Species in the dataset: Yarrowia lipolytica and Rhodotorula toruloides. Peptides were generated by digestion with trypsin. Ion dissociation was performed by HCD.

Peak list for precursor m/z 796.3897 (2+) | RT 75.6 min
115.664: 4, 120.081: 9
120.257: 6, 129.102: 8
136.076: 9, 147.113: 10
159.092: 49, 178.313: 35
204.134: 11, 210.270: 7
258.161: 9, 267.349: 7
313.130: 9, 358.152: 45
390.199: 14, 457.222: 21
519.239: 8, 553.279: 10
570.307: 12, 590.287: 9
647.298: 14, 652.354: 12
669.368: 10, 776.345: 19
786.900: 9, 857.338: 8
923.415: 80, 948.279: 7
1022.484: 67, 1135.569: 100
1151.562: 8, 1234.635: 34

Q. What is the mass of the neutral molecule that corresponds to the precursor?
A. Take the m/z, subtract 1.00728, multiply what remains by 2, and you get 1590.765 Da.

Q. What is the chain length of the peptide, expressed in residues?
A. Peptide length = 14 residues.

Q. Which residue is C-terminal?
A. K (lysine).

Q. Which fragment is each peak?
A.
y1 +K 147.113
y2 +G 204.134
y4 +GE 390.199
y5 +E 519.239
y6 +Q 647.298
y7 +E 776.345
y8 +F 923.415
y9 +V 1022.484
y10 +L 1135.569
y11 +V 1234.635
b3 +GNW 358.152
b4 +V 457.222
b5 +L 570.307
b6 +V 669.368
y1-H2O 129.102
b5-NH3 553.279
b6-NH3 652.354
immonium F 120.081
immonium W 159.092

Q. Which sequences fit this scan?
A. {"GNWVLVFEQEGEGK": "confident, 99%"}

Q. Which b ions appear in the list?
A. b3, b4, b5 and b6.

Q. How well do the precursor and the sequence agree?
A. m/z calculated: 796.3912. Resulting error: -1.9 ppm.

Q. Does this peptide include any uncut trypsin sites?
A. No site was missed.